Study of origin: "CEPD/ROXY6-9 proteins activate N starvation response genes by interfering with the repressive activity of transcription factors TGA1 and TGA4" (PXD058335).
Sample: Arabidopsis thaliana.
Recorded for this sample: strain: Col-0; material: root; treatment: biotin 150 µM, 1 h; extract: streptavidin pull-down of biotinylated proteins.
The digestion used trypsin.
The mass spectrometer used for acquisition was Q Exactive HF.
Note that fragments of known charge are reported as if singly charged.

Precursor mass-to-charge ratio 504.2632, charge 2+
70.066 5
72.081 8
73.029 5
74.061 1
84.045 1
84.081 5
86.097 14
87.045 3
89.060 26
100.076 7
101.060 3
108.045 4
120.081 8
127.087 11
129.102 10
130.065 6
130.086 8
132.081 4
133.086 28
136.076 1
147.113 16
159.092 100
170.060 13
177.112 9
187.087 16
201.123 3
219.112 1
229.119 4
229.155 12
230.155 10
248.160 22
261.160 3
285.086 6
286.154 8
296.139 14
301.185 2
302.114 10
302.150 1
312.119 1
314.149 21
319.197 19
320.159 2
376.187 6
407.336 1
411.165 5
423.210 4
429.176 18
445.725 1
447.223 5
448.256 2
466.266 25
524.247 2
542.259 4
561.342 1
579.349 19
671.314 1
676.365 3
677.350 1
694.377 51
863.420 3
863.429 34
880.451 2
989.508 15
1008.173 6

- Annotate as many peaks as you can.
  y(1) +K (147.113); y(2) +T (248.160); y(3) +A (319.197); y(4) +F (466.266); y(5) +L (579.349); y(6) +D (694.377); y(7) +W (880.451); b(2) +(fo)-VW (314.149); b(3) +D (429.176); b(4) +L (542.259); y(1)-H2O (129.102); y(1)-NH3 (130.086); y(3)-H2O (301.185); y(4)-H2O (448.256); y(5)-H2O (561.342); y(6)-H2O (676.365); y(6)-NH3 (677.350); y(7)-NH3 (863.429); b(2)-H2O (296.139); b(3)-H2O (411.165); b(4)-H2O (524.247); b(5)-H2O (671.314); a(1) (100.076); a(2) (286.154); int DL-CO (201.123); int FA (219.112); int DL (229.119); int LF (261.160); int WD (302.114); int FAT-H2O (302.150); int FAT (320.159); int DLF (376.187); int DLFA (447.223); Imm-V (72.081); Imm-T (74.061); Imm-K-NH3 (84.081); Imm-L/I (86.097); Imm-F (120.081); Imm-W (159.092)

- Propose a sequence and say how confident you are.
  1. (fo)-VWDLFATK, 85%

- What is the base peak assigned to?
  Identity of m/z 159.092: Imm-W - the immonium ion of tryptophan.